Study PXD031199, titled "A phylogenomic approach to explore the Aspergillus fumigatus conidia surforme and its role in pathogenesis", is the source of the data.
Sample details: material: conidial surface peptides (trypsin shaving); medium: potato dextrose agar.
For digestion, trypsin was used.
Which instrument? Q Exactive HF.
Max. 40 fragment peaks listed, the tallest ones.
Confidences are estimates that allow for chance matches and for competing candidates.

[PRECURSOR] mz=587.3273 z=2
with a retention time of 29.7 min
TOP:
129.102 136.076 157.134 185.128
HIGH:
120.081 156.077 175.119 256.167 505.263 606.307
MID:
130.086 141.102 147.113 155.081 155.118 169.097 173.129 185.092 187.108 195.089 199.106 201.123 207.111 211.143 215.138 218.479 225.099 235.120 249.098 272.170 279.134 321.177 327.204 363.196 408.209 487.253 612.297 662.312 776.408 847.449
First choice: ALAAAGITPSSSK (prob. 99%)
Modifications: none
Calculated monoisotopic mass: 1172.6401 Da
Share of listed intensity explained: 57%
Backbone bonds with an ion: 9 of 12
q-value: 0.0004
Neutral mass: 1172.640 Da
Order not shown by the fragments: A1-L2, G6-I7
Peak annotations:
129.102,y1-H2O+
130.086,y1-NH3+
147.113,y1+
157.134,a2+
185.092,PS internal
185.128,b2+
199.106,TP internal
215.138,IT internal
256.167,b3+
321.177,y3+
327.204,b4+
408.209,y4+
487.253,y5-H2O+
505.263,y5+
606.307,y6+
776.408,y8+
847.449,y9+